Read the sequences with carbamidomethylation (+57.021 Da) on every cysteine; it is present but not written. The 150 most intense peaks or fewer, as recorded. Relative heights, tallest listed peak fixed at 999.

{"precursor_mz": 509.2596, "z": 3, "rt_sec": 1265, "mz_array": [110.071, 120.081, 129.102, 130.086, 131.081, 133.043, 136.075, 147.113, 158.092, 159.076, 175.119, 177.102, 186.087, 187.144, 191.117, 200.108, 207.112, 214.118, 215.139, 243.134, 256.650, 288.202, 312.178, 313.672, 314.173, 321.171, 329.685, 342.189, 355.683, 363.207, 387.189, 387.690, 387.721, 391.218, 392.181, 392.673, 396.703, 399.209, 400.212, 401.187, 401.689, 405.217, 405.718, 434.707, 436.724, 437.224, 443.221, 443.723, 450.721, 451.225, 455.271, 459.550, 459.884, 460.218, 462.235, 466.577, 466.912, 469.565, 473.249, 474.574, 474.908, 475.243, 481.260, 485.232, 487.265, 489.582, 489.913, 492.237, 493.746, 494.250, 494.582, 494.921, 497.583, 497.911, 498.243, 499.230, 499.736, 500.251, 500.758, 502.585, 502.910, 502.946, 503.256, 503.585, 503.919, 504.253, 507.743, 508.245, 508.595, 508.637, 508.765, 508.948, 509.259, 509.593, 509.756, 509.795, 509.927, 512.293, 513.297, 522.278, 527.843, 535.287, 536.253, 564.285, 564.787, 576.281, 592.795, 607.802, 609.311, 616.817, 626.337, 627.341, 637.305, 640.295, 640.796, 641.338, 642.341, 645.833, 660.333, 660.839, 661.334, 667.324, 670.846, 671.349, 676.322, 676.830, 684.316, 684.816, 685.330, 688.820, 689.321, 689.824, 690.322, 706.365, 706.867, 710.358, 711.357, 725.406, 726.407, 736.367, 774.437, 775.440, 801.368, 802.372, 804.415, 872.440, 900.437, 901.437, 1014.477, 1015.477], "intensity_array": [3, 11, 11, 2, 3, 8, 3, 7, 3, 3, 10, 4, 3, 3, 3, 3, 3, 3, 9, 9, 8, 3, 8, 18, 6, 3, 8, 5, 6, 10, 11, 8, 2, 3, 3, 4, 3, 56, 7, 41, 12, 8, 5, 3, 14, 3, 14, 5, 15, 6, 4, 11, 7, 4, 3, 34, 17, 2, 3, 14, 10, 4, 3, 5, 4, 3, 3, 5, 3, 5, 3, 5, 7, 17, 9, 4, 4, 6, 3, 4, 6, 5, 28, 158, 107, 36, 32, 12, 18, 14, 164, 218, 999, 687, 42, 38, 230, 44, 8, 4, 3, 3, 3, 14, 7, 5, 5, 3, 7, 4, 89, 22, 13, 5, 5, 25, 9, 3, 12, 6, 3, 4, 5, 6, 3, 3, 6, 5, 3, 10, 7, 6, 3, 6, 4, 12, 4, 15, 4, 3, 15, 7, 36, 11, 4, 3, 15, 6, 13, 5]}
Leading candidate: NARLGECVNLSHR [very strong]
Chemical formula: C61H104N24O20S; Precursor error: -0.6 ppm; Cleavages seen: 12 of 12; Measured neutral mass: 1524.757 Da; Order not fixed by the main ion series: none
Fragment ions: 175.119 -> y1 | 312.178 -> y2 | 399.209 -> y3 | 200.108 -> y3++ | 626.337 -> y5 | 313.672 -> y5++ | 725.406 -> y6 | 363.207 -> y6++ | 443.221 -> y7++ | 536.253 -> y9++ | 592.795 -> y10++ | 670.846 -> y11++ | 706.365 -> y12++ | 186.087 -> b2 | 342.189 -> b3 | 455.271 -> b4 | 512.293 -> b5 | 256.650 -> b5++ | 641.338 -> b6 | 321.171 -> b6++ | 801.368 -> b7 | 401.187 -> b7++ | 900.437 -> b8 | 450.721 -> b8++ | 1014.477 -> b9 | 564.285 -> b10++ | 607.802 -> b11++ | 609.311 -> y5-NH3 | 434.707 -> y7-NH3++ | 392.181 -> b7-H2O++ | 392.673 -> b7-NH3++ | 499.230 -> b9-NH3++ | 667.324 -> b12-H2O++ | 158.092 -> a2 | 872.440 -> a8 | 503.256 -> precursor-H2O+++ | 503.585 -> precursor-NH3+++ | 509.259 -> precursor+++ | 214.118 -> internal VN | 110.071 -> imm(H) | 133.043 -> imm(C(cam)) | 314.173 -> y5++ iso1 | 400.212 -> y3 iso1 | 401.689 -> b7++ iso1 | 443.723 -> y7++ iso1 | 451.225 -> b8++ iso1 | 499.736 -> b9-NH3++ iso1 | 503.919 -> precursor-NH3+++ iso1 | 504.253 -> precursor-NH3+++ iso2 | 509.593 -> precursor+++ iso1 | 509.927 -> precursor+++ iso2 | 513.297 -> b5 iso1 | 564.787 -> b10++ iso1 | 627.341 -> y5 iso1 | 642.341 -> b6 iso1 | 671.349 -> y11++ iso1 | 706.867 -> y12++ iso1 | 726.407 -> y6 iso1 | 802.372 -> b7 iso1 | 901.437 -> b8 iso1 | 1015.477 -> b9 iso1

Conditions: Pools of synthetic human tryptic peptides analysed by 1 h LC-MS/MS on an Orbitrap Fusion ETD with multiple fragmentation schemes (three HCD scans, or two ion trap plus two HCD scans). Experimental condition: run type: standard. Fragmentation was done with HCD. Material: synthetic peptides.